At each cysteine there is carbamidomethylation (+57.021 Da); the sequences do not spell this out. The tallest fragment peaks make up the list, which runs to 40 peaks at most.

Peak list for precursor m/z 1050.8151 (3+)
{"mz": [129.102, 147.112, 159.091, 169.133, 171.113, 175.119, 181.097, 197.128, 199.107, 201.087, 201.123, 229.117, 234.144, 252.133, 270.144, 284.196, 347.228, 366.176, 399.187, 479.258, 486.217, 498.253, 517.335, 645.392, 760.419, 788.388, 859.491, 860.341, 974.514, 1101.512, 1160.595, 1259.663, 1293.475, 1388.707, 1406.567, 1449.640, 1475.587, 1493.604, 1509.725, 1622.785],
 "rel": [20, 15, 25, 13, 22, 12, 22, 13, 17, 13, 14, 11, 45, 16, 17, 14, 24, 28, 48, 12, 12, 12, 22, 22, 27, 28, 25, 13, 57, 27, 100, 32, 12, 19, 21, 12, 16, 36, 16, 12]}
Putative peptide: SSGDGTEWDKDDLSPTAEVWDVDQGLISK 99%
Mods: none
Molecular formula: C135H204N34O53
Calculated monoisotopic mass: 3149.4313 Da
Intensity explained: 78%
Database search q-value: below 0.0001
Protein: Striatin-3 (Strn3, Q9ERG2)
Taxon: Mus musculus
Observed mass: 3149.423 Da
Order not shown by the fragments: S1-D12, P15-A17, G25-L26
Fragment annotation: y1-H2O at 129.102, y1 at 147.112, imm. W at 159.091, internal GL at 171.113, internal PT-H2O at 181.097, internal PT at 199.107, internal AE at 201.087, internal LS at 201.123, internal DL at 229.117, y2 at 234.144, internal PTA-H2O at 252.133, internal PTA at 270.144, internal GLI at 284.196, y3 at 347.228, internal PTAE at 399.187, internal PTAEV at 498.253, y5 at 517.335, y6 at 645.392, y7 at 760.419, y8 at 859.491, y9 at 974.514, y10 at 1160.595, y11 at 1259.663, b12 at 1293.475, y12 at 1388.707, b13 at 1406.567, b14-H2O at 1475.587, b14 at 1493.604

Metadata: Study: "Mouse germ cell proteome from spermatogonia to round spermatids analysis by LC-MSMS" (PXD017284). Organism(s): Mus musculus. Sample conditions: material: male germ cells; time: round spermatids; fraction: fraction 1. The digesting enzyme was trypsin. The spectra come from Q Exactive HF, and fragmentation was by HCD.